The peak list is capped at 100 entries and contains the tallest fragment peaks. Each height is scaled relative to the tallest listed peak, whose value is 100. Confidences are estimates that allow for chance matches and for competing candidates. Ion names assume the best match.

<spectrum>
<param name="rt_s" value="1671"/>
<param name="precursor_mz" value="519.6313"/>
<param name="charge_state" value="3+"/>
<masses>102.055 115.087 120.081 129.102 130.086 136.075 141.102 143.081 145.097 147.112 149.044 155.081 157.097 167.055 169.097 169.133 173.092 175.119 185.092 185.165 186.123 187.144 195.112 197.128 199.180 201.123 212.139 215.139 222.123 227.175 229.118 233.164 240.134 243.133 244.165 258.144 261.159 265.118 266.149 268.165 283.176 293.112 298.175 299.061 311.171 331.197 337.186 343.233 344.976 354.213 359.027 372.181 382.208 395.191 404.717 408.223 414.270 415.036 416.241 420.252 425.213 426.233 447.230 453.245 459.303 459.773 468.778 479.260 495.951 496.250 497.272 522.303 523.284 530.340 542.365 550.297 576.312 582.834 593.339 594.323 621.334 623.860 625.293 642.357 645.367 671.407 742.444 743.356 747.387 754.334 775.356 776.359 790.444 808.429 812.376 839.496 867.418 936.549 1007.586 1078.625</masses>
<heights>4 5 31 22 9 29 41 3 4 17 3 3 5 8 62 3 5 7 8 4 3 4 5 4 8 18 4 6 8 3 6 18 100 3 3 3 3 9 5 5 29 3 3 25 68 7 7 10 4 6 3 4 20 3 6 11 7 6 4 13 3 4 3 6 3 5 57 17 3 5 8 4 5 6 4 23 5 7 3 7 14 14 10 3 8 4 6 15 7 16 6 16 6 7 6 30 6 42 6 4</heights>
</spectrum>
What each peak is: y1 147.112, y3 343.233, y4 414.270, y5 542.365, y6 671.407, y7 742.444, y8 839.496, y8^2 420.252, y9 936.549, y9^2 468.778, y10 1007.586, y11 1078.625, y13^2 623.860, y16^3 495.951, b2 169.097, b3 240.134, b4 311.171, b5 408.223, b6 479.260, b7 550.297, b8 621.334, y1-H2O 129.102, y1-NH3 130.086, y9-H2O^2 459.773, b3-H2O 222.123, a2 141.102, a3 212.139, a4 283.176, a7 522.303, a8 593.339, int. AA-CO 115.087, int. AA 143.081, int. PV-CO 169.133, int. PP 195.112, int. PV 197.128, int. EK 258.144, int. APP 266.149, int. APV 268.165, int. PAAP 337.186, int. PPAE 395.191, int. PAEK 426.233, int. PAEKA 497.272, int. PPAEK 523.284, int. PPAEKA 594.323, Imm-E 102.055
Top hit: APAAPAAAPPAEKAPVK - 98%
Mods: none
Molecular formula: C71H117N19O20
From protein: Histone H1.2 (H1-2, P16403)
Protein positions: 5-21
Organism: Homo sapiens
Observed mass: 1555.872 Da

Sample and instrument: Material from Homo sapiens was analysed. Sample conditions: method: strong cation exchange fractionation; extract: strong cation exchange peptide fraction; fraction: SCX fraction 3. The fragmentation method was HCD.